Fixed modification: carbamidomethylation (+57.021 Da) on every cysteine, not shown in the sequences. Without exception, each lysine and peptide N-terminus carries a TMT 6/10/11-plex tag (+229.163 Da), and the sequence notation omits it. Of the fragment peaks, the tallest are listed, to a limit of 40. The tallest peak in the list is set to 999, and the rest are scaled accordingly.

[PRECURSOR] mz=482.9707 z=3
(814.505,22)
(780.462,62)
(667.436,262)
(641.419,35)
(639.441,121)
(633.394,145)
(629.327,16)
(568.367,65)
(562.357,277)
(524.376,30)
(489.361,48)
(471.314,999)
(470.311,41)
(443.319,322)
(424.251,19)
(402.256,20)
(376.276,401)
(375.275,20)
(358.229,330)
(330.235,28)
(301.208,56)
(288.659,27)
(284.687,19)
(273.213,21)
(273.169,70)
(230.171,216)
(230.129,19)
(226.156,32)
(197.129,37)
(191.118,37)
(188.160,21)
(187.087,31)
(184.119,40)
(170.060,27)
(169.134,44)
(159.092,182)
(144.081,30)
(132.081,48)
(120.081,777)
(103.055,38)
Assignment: AGIPVFAWK [0.99]
Modifications: only the fixed ones | Formula: C66[13C]8H113N13[15N]2O14 | Theoretical neutral mass: 1445.8801 Da | Error: +7.1 ppm | Cleavages seen: 8 of 8 | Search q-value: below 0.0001 | Order not shown by the fragments: none
Ion assignments: y1+ = 376.276 | y2+ = 562.357 | y3+ = 633.394 | y4+ = 780.462 | b1+ = 301.208 | b2+ = 358.229 | b3+ = 471.314 | b4+ = 568.367 | b5+ = 667.436 | b6+ = 814.505 | y2-NH3++ = 273.169 | a1+ = 273.213 | a2+ = 330.235 | a3+ = 443.319 | a5+ = 639.441 | internal PV-CO = 169.134 | internal PV = 197.129 | immonium F = 120.081 | immonium W = 159.092 | tag ion = 230.171

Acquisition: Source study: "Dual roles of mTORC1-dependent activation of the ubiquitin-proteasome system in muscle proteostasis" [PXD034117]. Organism: Mus musculus. Conditions of this sample: material: skeletal muscle. Peptides were generated by digestion with trypsin. The instrument used was Q Exactive HF.